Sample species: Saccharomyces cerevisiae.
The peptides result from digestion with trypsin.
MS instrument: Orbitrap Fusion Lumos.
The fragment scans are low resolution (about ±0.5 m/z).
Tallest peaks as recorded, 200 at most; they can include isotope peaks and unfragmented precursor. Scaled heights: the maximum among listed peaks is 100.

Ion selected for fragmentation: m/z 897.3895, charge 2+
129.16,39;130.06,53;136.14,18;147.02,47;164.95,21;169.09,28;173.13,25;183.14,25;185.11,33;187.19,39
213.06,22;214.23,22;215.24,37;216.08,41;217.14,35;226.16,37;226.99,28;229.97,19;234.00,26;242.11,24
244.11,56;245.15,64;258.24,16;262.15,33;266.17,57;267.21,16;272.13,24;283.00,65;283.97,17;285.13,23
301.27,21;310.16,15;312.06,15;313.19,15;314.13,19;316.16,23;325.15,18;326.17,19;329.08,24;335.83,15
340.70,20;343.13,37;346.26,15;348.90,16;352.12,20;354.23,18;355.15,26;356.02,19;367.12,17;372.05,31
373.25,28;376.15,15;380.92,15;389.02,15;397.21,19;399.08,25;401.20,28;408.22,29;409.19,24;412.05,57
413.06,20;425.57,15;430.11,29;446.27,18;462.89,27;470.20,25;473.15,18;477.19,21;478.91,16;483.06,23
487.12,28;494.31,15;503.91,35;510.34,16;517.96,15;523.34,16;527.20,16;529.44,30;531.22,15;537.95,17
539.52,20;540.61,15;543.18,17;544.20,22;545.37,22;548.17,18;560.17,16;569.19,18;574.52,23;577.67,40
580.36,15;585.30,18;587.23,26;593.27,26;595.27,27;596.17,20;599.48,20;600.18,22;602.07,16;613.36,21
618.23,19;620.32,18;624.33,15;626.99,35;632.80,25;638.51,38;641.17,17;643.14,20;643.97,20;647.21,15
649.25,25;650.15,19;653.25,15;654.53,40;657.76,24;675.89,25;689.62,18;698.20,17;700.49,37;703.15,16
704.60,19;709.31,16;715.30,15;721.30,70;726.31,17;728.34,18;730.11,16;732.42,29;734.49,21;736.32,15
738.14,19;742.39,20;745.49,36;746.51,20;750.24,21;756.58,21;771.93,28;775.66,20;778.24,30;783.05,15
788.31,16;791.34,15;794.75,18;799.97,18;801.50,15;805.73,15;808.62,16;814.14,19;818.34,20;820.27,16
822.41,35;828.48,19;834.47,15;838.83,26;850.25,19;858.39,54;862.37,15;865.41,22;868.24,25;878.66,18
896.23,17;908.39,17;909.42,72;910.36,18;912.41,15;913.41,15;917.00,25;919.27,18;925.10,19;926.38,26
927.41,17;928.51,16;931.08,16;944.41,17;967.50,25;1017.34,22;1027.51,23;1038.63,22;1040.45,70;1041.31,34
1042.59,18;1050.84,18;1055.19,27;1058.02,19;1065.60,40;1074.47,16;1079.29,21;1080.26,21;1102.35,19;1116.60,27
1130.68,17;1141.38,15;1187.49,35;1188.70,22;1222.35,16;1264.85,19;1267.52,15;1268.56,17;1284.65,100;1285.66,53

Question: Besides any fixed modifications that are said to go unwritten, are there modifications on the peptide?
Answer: Yes, report phosphorylation on S1.

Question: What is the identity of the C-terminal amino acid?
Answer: R = arginine.

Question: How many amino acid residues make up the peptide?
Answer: Its length is 15 residues.

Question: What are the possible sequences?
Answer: S(ph)VNEPFMSTPNTFSR
Assignment confidence: 0.99

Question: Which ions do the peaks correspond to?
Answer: y(2) 262.15; y(3) 409.19; y(4) 510.34; y(5) 624.33; y(6) 721.30; y(7) 822.41; y(8) 909.42; y(9) 1040.45; y(10) 1187.49; y(11) 1284.65; b(2)-98 169.09; b(7)-17 868.24; a(6) 726.31; b(4)-98 or y(7)^2 412.05; y(8)+i 910.36; y(9)+i 1041.31; y(11)+i 1285.66

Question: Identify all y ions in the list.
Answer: y2, y3, y4, y5, y6, y7, y8, y9, y10 and y11.

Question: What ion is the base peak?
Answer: The peak at m/z 1284.65 is assigned to y(11), which represents the last 11 residues (PFMSTPNTFSR), charge 1+.

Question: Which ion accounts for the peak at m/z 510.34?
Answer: That peak, m/z 510.34, is y(4): the last 4 residues (TFSR), charge 1+.